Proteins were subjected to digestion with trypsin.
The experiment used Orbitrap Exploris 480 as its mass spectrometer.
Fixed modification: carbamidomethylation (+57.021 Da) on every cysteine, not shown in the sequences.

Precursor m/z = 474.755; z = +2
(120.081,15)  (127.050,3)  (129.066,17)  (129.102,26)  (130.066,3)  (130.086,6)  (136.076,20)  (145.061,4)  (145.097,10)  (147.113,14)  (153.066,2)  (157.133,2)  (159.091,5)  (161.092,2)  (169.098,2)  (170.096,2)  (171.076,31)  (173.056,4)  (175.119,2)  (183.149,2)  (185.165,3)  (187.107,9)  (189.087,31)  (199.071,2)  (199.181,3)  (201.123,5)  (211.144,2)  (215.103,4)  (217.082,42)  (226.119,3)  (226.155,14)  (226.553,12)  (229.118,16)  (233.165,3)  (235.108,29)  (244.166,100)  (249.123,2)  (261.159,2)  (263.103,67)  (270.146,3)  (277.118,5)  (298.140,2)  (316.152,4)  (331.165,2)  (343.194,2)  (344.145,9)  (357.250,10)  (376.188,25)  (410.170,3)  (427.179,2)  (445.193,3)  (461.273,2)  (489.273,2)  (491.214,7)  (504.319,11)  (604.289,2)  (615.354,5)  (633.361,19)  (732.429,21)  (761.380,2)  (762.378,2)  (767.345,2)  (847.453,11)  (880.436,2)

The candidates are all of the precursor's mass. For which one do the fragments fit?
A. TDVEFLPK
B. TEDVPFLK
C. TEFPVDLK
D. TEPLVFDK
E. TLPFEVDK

It is A, TDVEFLPK. Matched b and y fragment ions: 10 for A, 4 for B, 2 for C, 2 for D and 2 for E.

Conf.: confident
Fragment annotation:
ion	m/z
imm. F	120.081
y1-H2O	129.102
y1-NH3	130.086
y1	147.113
internal LP-CO	183.149
internal DV-CO	187.107
a2	189.087
b2-H2O	199.071
internal VE-CO	201.123
internal LP	211.144
internal DV	215.103
b2	217.082
y2-H2O	226.155
internal VE	229.118
internal FL-CO	233.165
y2	244.166
internal EF-CO	249.123
internal FL	261.159
internal EF	277.118
b3-H2O	298.140
b3	316.152
internal DVE	344.145
y3	357.250
internal VEF	376.188
b4-H2O	427.179
b4	445.193
internal VEFL	489.273
internal DVEF	491.214
y4	504.319
y5-H2O	615.354
y5	633.361
y6	732.429
y7	847.453